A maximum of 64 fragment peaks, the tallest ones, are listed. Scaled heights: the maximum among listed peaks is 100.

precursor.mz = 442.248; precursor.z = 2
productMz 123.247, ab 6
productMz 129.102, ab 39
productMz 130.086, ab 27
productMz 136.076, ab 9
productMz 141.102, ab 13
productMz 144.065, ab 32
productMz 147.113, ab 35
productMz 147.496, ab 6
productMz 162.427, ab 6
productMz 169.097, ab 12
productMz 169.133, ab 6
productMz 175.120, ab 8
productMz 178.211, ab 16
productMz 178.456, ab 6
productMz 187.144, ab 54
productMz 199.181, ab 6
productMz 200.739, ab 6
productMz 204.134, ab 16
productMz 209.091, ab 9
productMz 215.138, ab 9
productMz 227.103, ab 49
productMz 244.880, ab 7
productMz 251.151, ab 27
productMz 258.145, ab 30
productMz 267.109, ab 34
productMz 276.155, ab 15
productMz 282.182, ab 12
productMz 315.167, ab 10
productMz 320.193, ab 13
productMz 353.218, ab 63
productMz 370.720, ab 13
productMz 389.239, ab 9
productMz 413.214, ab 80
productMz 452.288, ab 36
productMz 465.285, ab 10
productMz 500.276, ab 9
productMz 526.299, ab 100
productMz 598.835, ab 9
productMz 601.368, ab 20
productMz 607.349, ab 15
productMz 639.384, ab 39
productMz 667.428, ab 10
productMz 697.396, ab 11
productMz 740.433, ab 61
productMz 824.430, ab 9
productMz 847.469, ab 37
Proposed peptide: [Acetyl]-TTLIHEK
Chance of being right: 99%
Modified residues: acetylation on the N-terminus
Calculated monoisotopic mass: 882.4811 Da
Intensity explained: 63%
Backbone bonds with an ion: 6 of 6
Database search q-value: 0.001
Neutral mass: 882.481 Da
Peak identities: {"y(1)-H2O": 129.102, "y(1)-NH3": 130.086, "b(1)": 144.065, "y(1)": 147.113, "int(TL-CO)": 187.144, "int(TL)": 215.138, "b(2)-H2O": 227.103, "int(IH)": 251.151, "y(2)-H2O": 258.145, "int(HE)": 267.109, "y(2)": 276.155, "y(5)^2+": 320.193, "y(6)^2+": 370.720, "y(3)": 413.214, "int(TLIH)": 465.285, "y(4)": 526.299, "y(5)": 639.384, "y(6)": 740.433}

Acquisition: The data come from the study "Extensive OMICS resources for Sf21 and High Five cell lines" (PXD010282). The study's record names Spodoptera frugiperda and Trichoplusia ni. Conditions of this sample: strain: High Five; material: cells; extract: tryptic peptides, high pH reversed-phase prefractionated; method: MaxQuant Andromeda peak list, HCD FTMS. enzyme=trypsin. Fragments with a clear isotope pattern were recalculated as singly charged ions.